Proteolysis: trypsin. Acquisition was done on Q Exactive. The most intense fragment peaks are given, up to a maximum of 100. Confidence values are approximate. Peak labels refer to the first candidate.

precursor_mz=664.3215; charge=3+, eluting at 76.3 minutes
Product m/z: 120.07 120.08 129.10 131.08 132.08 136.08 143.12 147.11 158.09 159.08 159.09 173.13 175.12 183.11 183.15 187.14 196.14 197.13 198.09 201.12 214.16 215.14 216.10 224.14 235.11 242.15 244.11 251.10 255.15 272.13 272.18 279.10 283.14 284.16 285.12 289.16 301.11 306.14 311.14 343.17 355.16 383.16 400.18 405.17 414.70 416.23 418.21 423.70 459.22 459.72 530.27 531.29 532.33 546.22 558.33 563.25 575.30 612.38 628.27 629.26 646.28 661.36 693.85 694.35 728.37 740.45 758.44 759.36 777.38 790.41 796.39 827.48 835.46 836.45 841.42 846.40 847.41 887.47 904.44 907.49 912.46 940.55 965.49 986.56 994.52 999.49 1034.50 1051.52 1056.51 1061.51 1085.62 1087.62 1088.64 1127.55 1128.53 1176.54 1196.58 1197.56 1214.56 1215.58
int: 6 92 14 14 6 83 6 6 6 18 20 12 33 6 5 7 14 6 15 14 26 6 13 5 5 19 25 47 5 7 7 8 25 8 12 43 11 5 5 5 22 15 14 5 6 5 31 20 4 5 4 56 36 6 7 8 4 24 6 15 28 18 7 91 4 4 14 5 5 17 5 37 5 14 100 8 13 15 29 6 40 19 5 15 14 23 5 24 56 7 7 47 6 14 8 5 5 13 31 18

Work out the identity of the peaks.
{"immonium F": 120.08, "SA-28 internal": 131.08, "immonium Y": 136.08, "a2": 158.09, "SA internal": 159.08, "IS-28 internal": 173.13, "y1": 175.12, "IS-18 internal": 183.11, "TI-28 internal": 187.14, "TI-18 internal": 197.13, "SAG-18 internal": 198.09, "IS internal": 201.12, "TI internal": 215.14, "SAG internal": 216.10, "y2-17": 272.13, "FY-28 internal": 283.14, "y2": 289.16, "b3": 301.11, "SAF internal": 306.14, "FY internal": 311.14, "b4-17": 383.16, "b4": 400.18, "y3": 418.21, "y4": 531.29, "b5-17": 546.22, "b5": 563.25, "b6-18": 646.28, "y5": 694.35, "b7-18": 759.36, "b7": 777.38, "y14^2+": 796.39, "y6": 841.42, "b8-18": 846.40, "y7": 912.46, "y8": 999.49, "y9": 1056.51, "y10": 1127.55, "y11-18": 1196.58, "y11-17": 1197.56}

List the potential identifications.
QGDVYTISAGSAFYLENR
P(correct): 99%